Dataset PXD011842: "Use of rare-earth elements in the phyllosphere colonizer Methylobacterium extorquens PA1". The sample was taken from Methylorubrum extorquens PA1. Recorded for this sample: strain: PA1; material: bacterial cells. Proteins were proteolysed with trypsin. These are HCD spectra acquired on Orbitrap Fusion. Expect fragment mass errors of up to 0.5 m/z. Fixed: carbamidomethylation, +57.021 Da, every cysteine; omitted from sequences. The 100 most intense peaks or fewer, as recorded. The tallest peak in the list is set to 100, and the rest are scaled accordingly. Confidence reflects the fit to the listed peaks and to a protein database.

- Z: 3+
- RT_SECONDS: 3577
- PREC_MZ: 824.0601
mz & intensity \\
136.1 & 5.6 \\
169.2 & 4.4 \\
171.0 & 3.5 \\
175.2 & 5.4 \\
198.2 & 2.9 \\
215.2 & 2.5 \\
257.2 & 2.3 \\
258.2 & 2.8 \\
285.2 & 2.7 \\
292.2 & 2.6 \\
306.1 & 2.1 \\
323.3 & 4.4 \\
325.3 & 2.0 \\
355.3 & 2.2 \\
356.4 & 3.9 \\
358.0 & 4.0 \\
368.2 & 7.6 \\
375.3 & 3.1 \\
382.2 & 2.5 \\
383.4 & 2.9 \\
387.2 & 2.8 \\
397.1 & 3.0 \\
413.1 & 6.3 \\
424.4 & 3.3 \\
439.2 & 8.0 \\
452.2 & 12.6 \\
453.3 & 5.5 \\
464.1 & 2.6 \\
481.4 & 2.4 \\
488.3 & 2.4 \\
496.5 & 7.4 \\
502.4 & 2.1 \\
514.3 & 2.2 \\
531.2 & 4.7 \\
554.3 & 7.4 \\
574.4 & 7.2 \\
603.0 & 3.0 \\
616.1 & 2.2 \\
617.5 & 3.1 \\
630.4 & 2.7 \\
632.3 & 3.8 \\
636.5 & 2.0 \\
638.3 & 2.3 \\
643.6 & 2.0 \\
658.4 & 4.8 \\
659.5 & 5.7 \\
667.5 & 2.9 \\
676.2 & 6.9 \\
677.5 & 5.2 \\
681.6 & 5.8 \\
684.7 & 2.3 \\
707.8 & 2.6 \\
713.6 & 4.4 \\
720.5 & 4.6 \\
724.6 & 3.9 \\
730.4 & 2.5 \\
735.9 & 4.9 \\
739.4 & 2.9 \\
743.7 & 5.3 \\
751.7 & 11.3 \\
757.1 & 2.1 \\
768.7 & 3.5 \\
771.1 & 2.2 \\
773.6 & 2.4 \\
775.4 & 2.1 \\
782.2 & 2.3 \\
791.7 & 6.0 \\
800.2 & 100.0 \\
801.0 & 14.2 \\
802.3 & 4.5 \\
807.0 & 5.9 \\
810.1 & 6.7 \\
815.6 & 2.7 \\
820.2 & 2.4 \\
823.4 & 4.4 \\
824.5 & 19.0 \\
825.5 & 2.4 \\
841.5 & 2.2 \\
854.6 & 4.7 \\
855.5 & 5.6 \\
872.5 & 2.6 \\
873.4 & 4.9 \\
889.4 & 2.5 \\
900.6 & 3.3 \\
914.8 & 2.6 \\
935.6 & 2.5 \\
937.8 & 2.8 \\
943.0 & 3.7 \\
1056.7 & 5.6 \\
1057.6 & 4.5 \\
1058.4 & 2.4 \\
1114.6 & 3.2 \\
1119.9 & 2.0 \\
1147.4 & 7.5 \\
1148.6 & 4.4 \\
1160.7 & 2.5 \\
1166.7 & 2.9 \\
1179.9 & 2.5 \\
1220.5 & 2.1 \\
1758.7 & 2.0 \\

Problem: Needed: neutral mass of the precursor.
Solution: Neutral mass: 2469.158 Da; formula: (m/z − 1.00728) × 3.

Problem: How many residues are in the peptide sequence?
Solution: A total of 22 residues.

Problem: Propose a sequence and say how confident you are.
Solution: {"QQQAGYPVPPQEPDNGPIDYTR": "firm, 99%"}

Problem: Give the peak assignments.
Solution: 175.2 is y1 +R | 439.2 is y3 +YT | 554.3 is y4 +D | 1147.4 is y10 | 751.7 is y13²⁺ +PQE | 800.2 is y14²⁺ +P | 257.2 is b2 +QQ | 676.2 is b6 | 872.5 is b8 +PV | 258.2 is y2-H2O | 368.2 is b3-NH3 | 136.1 is immonium Y